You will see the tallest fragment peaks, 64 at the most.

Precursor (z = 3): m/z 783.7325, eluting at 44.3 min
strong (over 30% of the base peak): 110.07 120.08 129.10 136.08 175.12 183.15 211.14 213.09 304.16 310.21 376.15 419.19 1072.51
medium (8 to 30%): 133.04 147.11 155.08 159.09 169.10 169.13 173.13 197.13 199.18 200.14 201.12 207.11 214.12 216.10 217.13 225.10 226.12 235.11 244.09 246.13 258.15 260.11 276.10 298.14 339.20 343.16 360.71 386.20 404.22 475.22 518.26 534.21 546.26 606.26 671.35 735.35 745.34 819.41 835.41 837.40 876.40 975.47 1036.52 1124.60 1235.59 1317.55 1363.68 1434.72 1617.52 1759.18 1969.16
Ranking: {"PIVMPDYVAKYPVIQTDDER": 0.99}
Modifications: none; Theoretical neutral mass: 2348.1722 Da; Precursor mass error: +1.5 ppm; Share of listed intensity explained: 49%; Cleavages seen: 11 of 19; Precursor neutral mass: 2348.176 Da
Peak labels: [(136.08, "imm. Y"), (169.13, "internal-PV-28"), (175.12, "y(1)"), (183.15, "a(2)"), (197.13, "internal-PV"), (200.14, "internal-AK"), (211.14, "b(2)"), (213.09, "internal-PD"), (304.16, "y(2)"), (310.21, "b(3)"), (376.15, "internal-PDY"), (419.19, "y(3)"), (475.22, "internal-PDYV"), (534.21, "y(4)"), (546.26, "internal-PDYVA"), (876.40, "y(7)"), (975.47, "y(8)"), (1235.59, "y(10)"), (1363.68, "y(11)"), (1434.72, "y(12)")]

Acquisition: The sample: run type: standard. Dissociation method: HCD. Origin: chemical peptide synthesis.